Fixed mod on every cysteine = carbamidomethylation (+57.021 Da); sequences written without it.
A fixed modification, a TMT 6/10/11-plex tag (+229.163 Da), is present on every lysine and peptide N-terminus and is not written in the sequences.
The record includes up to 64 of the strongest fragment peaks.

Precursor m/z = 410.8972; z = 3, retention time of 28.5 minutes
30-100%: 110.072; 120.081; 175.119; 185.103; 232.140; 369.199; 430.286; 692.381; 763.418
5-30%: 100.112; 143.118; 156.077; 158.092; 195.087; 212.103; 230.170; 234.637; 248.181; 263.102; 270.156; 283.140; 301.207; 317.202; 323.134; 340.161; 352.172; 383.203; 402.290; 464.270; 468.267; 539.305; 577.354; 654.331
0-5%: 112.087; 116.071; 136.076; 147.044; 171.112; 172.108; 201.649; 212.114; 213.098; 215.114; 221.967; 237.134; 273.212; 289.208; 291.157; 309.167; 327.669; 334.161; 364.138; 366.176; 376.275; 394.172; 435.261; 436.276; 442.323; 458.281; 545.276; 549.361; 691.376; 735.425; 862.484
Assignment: SIFDAVHGR
Reliability: 99%
PTMs: only the fixed ones | Formula: C52[13C]4H88N15[15N]O15 | Error: -1.8 ppm | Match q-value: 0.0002
Marked peaks:
mz,ion
175.12,y1
232.14,y2
369.20,y3
185.10,y3++
468.27,y4
234.64,y4++
539.31,y5
270.16,y5++
654.33,y6
327.67,y6++
317.20,b1
430.29,b2
577.35,b3
692.38,b4
763.42,b5
862.48,b6
158.09,y1-NH3
215.11,y2-NH3
352.17,y3-NH3
289.21,a1
402.29,a2
549.36,a3
735.43,a5
143.12,internal AV-CO
171.11,internal AV
195.09,internal HG
237.13,internal VH
263.10,internal FD
110.07,imm. H
112.09,imm. R-NH3
120.08,imm. F
230.17,intact tag

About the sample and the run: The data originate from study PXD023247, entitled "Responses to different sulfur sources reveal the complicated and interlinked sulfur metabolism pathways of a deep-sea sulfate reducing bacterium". Sample organism: Oceanidesulfovibrio marinus. Conditions of this sample: run type: fraction series; strain: CS1; material: cells. Peptides were generated by digestion with trypsin. Mass spectrometer Q Exactive Plus, fragmentation HCD.